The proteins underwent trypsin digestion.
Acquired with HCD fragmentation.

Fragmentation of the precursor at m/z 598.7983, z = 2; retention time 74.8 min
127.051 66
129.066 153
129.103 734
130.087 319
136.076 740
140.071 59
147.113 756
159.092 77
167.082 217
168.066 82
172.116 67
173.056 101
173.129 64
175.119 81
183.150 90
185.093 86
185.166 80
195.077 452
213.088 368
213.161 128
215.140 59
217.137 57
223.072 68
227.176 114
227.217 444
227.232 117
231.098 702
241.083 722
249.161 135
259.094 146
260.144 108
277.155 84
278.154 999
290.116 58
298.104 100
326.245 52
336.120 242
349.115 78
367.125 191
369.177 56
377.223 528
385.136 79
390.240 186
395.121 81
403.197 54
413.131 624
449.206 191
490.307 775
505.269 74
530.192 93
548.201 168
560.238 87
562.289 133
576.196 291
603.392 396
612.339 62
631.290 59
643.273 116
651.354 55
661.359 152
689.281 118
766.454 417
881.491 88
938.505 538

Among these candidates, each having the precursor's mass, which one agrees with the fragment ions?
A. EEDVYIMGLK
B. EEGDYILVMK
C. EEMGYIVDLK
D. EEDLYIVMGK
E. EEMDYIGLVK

Final answer: B, EEGDYILVMK. Counting the matched b and y ions gives 3 for A, 9 for B, 3 for C, 3 for D and 3 for E.

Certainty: almost certain, 99%
Fragment annotation: 129.103: y1-H2O+ | 130.087: y1-NH3+ | 136.076: imm. Y | 147.113: y1+ | 173.056: internal GD | 185.166: internal LV-CO | 213.161: internal LV | 227.176: internal IL | 231.098: a2+ | 241.083: b2-H2O+ | 249.161: internal YI-CO | 259.094: b2+ | 260.144: y2-H2O+ | 277.155: internal YI | 278.154: y2+ | 298.104: b3-H2O+ | 326.245: internal ILV | 336.120: internal GDY | 377.223: y3+ | 390.240: internal YIL | 413.131: b4-H2O+ | 449.206: internal GDYI | 490.307: y4+ | 505.269: internal DYIL | 576.196: b5-H2O+ | 603.392: y5+ | 689.281: b6-H2O+ | 766.454: y6+ | 881.491: y7+ | 938.505: y8+